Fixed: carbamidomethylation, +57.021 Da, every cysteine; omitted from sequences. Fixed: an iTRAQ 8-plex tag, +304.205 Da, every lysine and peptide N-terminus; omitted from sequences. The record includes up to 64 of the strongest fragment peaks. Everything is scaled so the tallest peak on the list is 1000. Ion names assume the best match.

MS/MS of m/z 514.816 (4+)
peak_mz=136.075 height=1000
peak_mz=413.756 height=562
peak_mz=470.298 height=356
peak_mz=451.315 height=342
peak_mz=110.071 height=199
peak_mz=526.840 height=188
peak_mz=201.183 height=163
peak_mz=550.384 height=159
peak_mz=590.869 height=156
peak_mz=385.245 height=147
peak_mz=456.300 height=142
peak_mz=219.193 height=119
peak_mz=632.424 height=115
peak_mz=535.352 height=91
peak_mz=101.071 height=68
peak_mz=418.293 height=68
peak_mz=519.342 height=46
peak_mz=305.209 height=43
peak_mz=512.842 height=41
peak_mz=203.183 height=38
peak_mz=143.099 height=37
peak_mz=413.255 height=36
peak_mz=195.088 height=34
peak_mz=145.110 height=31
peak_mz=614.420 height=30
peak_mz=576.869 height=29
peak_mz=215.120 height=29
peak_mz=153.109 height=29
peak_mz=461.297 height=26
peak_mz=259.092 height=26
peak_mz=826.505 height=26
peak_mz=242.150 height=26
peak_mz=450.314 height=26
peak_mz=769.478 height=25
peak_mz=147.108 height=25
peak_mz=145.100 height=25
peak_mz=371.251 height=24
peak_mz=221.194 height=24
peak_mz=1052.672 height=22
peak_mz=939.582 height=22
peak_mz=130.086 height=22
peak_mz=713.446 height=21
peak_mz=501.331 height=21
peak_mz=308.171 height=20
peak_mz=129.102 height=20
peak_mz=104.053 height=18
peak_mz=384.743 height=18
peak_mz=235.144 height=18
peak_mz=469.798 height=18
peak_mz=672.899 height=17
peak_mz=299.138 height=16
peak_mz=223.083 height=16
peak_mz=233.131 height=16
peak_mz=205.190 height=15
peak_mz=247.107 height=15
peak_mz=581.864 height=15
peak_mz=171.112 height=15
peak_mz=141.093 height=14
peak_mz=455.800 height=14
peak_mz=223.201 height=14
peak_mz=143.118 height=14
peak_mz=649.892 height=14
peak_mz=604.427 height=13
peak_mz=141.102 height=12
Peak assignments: 451.32 -> y1+ | 550.38 -> y2+ | 713.45 -> y3+ | 418.29 -> b1+ | 519.34 -> b2+ | 632.42 -> b3+ | 769.48 -> b4+ | 385.25 -> b4++ | 826.51 -> b5+ | 413.76 -> b5++ | 939.58 -> b6+ | 470.30 -> b6++ | 1052.67 -> b7+ | 526.84 -> b7++ | 590.87 -> b8++ | 501.33 -> b2-H2O+ | 614.42 -> b3-H2O+ | 461.30 -> b6-H2O++ | 581.86 -> b8-H2O++ | 604.43 -> a3+ | 143.12 -> int GL-CO | 171.11 -> int GL | 195.09 -> int HG | 242.15 -> int LQ | 308.17 -> int LHG | 101.07 -> imm. Q | 110.07 -> imm. H | 136.08 -> imm. Y | 305.21 -> tag ion
Best hit: LTLHGLLQYYVK (99%)
PTMs: only the fixed ones
Observed mass: 2055.235 Da
Stretches of unproven order: none

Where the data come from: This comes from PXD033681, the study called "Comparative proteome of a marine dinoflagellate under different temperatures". This one is from Prorocentrum donghaiense. The sample: material: cells; medium: K medium in filtered seawater (30 psu); itraq mix: 19, 22, 25 and 28 °C, two biological replicates each. Digestion was done with trypsin. MS/MS on Q Exactive, fragmentation by HCD.